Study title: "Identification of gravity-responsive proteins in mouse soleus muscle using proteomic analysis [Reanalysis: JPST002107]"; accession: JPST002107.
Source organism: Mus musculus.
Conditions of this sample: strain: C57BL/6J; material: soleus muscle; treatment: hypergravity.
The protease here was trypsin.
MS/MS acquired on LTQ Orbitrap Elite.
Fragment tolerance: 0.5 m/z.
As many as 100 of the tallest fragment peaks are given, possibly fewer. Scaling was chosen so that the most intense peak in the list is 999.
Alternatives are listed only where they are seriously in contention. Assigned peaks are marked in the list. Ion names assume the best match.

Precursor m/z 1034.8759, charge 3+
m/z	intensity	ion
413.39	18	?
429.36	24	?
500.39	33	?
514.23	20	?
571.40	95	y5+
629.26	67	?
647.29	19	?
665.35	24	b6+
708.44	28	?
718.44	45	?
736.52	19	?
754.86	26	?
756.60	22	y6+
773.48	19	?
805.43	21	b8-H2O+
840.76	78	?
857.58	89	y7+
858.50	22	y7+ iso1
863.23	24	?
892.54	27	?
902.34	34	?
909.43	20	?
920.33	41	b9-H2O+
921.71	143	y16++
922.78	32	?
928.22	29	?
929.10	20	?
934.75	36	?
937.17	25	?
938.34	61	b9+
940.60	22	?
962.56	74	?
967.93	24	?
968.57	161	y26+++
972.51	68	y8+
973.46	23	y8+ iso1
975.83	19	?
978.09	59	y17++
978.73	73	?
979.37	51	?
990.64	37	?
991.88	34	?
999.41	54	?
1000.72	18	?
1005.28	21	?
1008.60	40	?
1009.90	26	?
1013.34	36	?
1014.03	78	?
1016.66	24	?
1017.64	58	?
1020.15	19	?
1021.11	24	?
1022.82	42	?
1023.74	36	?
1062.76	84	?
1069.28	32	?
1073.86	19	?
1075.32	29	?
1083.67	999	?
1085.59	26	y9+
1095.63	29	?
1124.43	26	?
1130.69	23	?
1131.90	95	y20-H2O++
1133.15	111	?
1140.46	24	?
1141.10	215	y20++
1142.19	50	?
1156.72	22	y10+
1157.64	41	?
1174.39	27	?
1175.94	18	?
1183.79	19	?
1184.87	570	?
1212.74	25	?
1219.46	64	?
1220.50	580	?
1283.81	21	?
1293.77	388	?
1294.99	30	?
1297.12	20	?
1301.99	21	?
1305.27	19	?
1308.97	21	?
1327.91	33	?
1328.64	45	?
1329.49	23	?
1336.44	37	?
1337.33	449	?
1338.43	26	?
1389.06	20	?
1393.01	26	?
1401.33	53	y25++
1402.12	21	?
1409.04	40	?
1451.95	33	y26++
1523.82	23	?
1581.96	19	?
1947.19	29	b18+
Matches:
  EATESFASDPILYRPVAVALDTK(cam)GPEIR | 0.85
Mods: carbamidomethylation on K23
Explained intensity: 19%
Backbone bonds with an ion: 13 of 27
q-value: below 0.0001
Protein: Pyruvate kinase PKM (Pkm, P52480)
Protein positions: 93-120
Measured neutral mass: 3101.606 Da